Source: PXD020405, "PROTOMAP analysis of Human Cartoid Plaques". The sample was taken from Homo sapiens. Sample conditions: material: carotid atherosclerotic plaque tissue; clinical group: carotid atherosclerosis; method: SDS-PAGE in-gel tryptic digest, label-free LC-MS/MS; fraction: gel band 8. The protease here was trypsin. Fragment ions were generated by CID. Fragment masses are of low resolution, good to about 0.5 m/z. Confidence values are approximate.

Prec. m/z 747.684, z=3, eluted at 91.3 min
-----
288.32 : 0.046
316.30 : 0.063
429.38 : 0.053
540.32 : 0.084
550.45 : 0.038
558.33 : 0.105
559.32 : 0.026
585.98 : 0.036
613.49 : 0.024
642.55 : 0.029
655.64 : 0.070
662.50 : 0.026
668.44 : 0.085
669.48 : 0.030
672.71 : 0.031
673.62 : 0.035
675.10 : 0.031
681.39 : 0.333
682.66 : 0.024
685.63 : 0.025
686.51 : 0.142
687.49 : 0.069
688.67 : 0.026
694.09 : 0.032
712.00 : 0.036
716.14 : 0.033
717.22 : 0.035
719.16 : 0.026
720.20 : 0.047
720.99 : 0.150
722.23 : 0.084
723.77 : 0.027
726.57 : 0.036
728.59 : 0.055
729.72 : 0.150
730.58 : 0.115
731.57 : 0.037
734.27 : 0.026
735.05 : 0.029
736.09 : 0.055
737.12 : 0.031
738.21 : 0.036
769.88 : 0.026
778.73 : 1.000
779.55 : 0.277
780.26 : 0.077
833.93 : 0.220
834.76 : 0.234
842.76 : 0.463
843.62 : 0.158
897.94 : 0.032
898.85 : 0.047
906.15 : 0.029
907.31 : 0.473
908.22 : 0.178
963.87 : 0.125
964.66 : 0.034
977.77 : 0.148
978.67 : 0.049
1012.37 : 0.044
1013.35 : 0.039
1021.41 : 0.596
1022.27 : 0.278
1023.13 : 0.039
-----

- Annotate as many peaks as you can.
  y5 at 662.50, y10^2 at 550.45, y11^2 +A at 585.98, y13^2 +NC(pam) at 729.72, y14^2 +P at 778.73, y15^2 +Q at 842.76, y16^2 +E at 907.31, y17^2 +L at 963.87, y18^2 +D at 1021.41, y18^3 at 681.39, b3 +SID at 316.30, b4 +L at 429.38, b5 +E at 558.33, b6 +Q at 686.51, b18^2 at 977.77, y13-18^2 at 720.99, b5-18 at 540.32, b6-18 at 668.44, b5 13C at 559.32, b6 13C at 687.49

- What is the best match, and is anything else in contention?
  SIDLEQPNC(pam)AGGHSVC(cam)VDLR 0.85; else none of these 0.15

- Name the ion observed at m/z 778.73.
  The peak at m/z 778.73 is the ion y14^2, which here means the last 14 residues (PNCAGGHSVCVDLR), charge 2+.

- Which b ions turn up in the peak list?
  b3, b4, b5, b6 and b18.

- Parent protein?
  Integrin alpha-7 (ITGA7, Q13683), residues 531 to 550.